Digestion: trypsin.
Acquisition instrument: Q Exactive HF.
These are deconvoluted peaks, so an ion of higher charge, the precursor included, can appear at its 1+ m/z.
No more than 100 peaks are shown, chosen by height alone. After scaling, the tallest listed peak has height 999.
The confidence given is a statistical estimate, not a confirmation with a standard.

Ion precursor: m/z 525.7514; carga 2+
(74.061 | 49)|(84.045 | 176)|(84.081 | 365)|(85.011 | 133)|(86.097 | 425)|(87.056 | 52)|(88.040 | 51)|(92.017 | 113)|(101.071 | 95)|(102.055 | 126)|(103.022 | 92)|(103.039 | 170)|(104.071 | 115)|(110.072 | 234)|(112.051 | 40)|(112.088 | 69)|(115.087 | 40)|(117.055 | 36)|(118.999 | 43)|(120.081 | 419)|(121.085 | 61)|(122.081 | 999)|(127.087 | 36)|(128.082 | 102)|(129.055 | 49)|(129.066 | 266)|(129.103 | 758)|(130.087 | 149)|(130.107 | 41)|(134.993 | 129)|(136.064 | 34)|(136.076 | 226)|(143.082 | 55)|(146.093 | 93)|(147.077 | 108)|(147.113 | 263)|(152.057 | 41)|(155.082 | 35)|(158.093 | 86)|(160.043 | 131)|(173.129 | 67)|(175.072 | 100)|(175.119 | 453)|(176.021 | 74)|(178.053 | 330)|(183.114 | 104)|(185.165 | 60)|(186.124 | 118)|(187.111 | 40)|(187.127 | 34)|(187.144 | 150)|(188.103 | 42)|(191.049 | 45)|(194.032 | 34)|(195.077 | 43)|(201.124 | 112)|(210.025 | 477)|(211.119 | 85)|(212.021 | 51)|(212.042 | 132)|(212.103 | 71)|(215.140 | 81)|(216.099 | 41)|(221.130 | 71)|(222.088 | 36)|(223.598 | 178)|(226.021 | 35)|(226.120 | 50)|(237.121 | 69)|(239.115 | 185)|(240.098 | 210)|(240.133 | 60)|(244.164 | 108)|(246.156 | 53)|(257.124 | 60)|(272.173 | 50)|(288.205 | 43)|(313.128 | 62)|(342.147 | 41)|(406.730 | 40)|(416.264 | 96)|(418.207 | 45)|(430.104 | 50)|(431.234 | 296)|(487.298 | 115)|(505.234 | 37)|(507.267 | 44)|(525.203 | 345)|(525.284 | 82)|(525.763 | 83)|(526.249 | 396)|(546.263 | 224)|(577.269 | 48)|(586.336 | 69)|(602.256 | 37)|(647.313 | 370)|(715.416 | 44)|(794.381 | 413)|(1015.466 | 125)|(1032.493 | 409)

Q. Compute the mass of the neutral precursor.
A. 1049.488 Da [(m/z − 1.00728) × 2].

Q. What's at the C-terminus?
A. It is arginine (R).

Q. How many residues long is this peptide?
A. 9 residues in total.

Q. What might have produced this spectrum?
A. QQFTDNAAR, 0.99

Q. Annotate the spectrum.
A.
74.061,immonium T
84.045,immonium Q-NH3
87.056,immonium N
88.040,immonium D
101.071,a1
112.088,immonium R-NH3
120.081,immonium F
121.085,immonium F+i
158.093,y1-NH3
175.119,y1
239.115,b2-H2O
240.098,b2-NH3
246.156,y2
257.124,b2
431.234,y4
505.234,b4
546.263,y5
602.256,b5-H2O
647.313,y6
794.381,y7